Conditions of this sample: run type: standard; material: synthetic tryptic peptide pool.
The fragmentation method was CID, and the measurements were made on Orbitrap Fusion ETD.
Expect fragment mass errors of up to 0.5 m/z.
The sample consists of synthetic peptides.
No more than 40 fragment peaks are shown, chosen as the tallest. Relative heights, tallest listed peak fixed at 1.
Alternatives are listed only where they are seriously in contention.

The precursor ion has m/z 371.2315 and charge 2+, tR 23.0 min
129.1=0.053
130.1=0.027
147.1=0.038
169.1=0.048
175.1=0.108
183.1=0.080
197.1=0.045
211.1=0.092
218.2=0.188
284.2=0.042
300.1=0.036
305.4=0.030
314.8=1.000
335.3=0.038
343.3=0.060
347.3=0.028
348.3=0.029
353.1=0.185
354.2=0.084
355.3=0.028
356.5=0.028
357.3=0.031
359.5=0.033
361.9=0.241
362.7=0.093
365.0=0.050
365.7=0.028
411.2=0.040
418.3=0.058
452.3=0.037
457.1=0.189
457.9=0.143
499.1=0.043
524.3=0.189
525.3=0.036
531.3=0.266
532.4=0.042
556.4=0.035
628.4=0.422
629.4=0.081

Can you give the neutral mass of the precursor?
740.448 Da, where the mass equals 2 times (m/z − 1.00728).

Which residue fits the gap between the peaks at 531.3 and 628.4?
They sit 97.1 apart, and that matches proline (P) (residue mass 97.1).

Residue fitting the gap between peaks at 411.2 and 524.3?
The spacing of 113.1 matches leucine or isoleucine (L/I), whose residue mass is 113.1.

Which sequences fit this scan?
LPLSLAQ [secure, 99%]

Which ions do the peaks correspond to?
147.1 -> y1 +Q; 218.2 -> y2 +A; 418.3 -> y4 +SL; 531.3 -> y5 +L; 628.4 -> y6 +P; 211.1 -> b2 +LP; 411.2 -> b4 +LS; 524.3 -> b5 +L; 129.1 -> y1-H2O; 183.1 -> a2; 525.3 -> b5 iso1; 532.4 -> y5 iso1; 629.4 -> y6 iso1

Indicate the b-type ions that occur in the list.
b2, b4 and b5.

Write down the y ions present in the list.
y1, y2, y4, y5 and y6.